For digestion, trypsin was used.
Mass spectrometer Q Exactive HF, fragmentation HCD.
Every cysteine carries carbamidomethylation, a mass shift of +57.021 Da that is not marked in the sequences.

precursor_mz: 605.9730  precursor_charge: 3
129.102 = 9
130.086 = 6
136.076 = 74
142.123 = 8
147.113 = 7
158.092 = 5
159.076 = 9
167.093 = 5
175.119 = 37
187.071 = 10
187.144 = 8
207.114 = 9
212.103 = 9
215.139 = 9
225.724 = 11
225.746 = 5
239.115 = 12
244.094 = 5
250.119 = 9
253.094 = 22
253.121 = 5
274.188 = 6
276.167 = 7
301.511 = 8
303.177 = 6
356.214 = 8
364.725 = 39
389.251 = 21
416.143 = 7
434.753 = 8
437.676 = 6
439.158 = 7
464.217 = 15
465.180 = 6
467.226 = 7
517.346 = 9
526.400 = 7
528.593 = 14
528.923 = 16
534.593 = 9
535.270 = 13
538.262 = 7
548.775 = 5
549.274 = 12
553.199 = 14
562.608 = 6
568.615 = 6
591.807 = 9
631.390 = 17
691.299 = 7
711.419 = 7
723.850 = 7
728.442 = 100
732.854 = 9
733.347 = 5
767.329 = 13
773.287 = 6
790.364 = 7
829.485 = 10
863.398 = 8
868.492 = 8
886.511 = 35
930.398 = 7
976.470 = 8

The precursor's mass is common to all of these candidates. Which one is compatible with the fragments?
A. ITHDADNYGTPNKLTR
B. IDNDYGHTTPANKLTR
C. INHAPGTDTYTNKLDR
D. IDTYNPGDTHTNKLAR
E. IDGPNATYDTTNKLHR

A
The b and y ion matches total 15 for A, 5 for B, 1 for C, 1 for D and 1 for E.

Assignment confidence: 99%
Assignments: 136.076 [imm Y], 158.092 [y1-NH3], 159.076 [internal GT], 175.119 [y1], 187.071 [internal DA], 187.144 [a2], 212.103 [internal PN], 215.139 [b2], 239.115 [internal TH], 253.094 [internal HD], 276.167 [y2], 356.214 [y6-NH3++], 364.725 [y6++], 389.251 [y3], 416.143 [internal DADN], 434.753 [y8-H2O++], 439.158 [internal HDAD], 467.226 [b4], 517.346 [y4], 534.593 [y14+++], 538.262 [b5], 631.390 [y5], 711.419 [y6-NH3], 723.850 [y13-H2O++], 728.442 [y6], 732.854 [y13++], 767.329 [b7], 829.485 [y7], 868.492 [y8-H2O], 886.511 [y8], 930.398 [b8]